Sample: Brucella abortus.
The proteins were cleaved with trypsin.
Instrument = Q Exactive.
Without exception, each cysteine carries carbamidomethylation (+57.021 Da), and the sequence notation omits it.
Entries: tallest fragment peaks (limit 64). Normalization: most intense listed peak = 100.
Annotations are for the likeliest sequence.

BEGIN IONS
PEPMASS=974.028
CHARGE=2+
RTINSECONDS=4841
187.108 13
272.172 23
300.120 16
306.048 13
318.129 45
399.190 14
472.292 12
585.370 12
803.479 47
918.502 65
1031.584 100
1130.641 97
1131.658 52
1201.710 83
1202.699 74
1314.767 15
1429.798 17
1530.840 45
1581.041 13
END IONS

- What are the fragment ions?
  272.172 y2, 300.120 b3-H2O, 318.129 b3, 399.190 b4-H2O, 472.292 y4, 585.370 y5, 803.479 y7, 918.502 y8, 1031.584 y9, 1130.641 y10, 1201.710 y11, 1314.767 y12, 1429.798 y13, 1530.840 y14

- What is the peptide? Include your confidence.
  TTDVTDLAVIDAFLTVPR
ID confidence: 99%

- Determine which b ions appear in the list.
  b3.

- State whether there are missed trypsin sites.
  No missed cleavages.

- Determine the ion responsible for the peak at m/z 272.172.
  That's y2 at m/z 272.172, in other words the last 2 residues (PR), charge 1+.

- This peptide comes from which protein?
  Protein-L-isoaspartate O-methyltransferase (BruAb1_0953, Q57DG9), residues 19 to 36.